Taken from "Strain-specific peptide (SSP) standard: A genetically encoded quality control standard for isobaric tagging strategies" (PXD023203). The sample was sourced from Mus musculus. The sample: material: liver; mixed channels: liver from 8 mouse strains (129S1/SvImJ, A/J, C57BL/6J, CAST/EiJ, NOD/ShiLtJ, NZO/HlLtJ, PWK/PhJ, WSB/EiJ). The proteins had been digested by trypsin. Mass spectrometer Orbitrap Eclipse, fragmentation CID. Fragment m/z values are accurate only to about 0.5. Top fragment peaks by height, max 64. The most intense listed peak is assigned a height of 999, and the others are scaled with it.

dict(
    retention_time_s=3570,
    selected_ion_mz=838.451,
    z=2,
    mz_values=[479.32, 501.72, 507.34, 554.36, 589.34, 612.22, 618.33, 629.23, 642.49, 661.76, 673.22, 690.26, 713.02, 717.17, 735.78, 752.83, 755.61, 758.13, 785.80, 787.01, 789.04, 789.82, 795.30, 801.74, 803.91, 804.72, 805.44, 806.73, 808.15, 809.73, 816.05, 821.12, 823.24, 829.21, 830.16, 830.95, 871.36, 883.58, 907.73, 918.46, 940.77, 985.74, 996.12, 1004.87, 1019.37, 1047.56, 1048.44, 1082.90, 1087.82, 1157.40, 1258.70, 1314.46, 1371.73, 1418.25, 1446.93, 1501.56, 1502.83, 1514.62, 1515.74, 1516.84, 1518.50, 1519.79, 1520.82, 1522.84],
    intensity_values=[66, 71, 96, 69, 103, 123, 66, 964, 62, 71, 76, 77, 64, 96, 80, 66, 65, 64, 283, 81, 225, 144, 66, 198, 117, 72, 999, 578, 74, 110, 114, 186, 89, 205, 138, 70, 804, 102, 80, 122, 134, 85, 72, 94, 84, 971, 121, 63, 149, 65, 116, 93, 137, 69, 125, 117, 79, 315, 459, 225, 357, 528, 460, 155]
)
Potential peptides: {"[TMTpro]-GNLTDLEPNGVRS": 0.99}
Modifications: a TMTpro tag on the N-terminus
Calculated mass: 1674.8862 Da
Matched intensity: 37%
Bonds covered: 7 of 12
Protein match: 4-hydroxyphenylpyruvate dioxygenase (Hpd, P49429)
Location: 379-391
Organism: Mus musculus
Observed mass: 1674.887 Da
Termini: one end was not made by the enzyme
Order not shown by the fragments: N2-L3, P8-N9, G10-S13
What each peak is: 629.23 -> y6+; 871.36 -> y8+; 1314.46 -> y12+; 589.34 -> b3+; 690.26 -> b4+; 805.44 -> b5+; 918.46 -> b6+; 1047.56 -> b7+; 1258.70 -> b9+; 612.22 -> y6-NH3+; 673.22 -> b4-NH3+; 1048.44 -> b7+ isotope